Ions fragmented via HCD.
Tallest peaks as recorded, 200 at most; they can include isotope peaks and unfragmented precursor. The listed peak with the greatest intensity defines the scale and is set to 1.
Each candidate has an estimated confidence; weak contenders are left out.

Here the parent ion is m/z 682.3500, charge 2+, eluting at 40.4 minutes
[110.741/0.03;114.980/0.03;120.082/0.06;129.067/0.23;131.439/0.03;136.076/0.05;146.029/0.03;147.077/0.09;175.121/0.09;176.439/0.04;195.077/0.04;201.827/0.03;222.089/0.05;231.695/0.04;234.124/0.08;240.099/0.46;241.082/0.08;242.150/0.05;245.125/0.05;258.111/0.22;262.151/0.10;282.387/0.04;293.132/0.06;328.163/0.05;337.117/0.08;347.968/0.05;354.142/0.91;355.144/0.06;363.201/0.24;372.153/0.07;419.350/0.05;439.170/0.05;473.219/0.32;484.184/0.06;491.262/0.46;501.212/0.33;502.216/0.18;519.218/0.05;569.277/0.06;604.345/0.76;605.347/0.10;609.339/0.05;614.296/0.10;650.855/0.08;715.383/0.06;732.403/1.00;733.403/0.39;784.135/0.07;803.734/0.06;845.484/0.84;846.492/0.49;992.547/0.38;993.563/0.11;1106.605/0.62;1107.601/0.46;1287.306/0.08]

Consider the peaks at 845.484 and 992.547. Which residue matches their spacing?
The match is phenylalanine (F): gap 147.063, residue mass 147.068.

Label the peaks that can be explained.
ion	m/z
y1 +R	175.121
y2 +S	262.151
y3 +T	363.201
y4 +Q	491.262
y5 +L	604.345
y6 +Q	732.403
y7 +L	845.484
y8 +F	992.547
y9 +N	1106.605
b2 +EQ	258.111
b3 +N	372.153
b4 +F	519.218
y2-NH3	245.125
y6-NH3	715.383
b2-H2O	240.099
b2-NH3	241.082
b3-H2O	354.142
b4-H2O	501.212
b5-H2O	614.296
internal-LQ	242.150
imm F	120.082
b3-H2O iso1	355.144
b4-H2O iso1	502.216
y5 iso1	605.347
y6 iso1	733.403
y7 iso1	846.492
y9 iso1	1107.601

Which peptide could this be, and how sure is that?
EQNFLQLQTSR [very likely]

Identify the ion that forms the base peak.
The peak at m/z 732.403 belongs to y6, i.e. the last 6 residues (QLQTSR), charge 1+.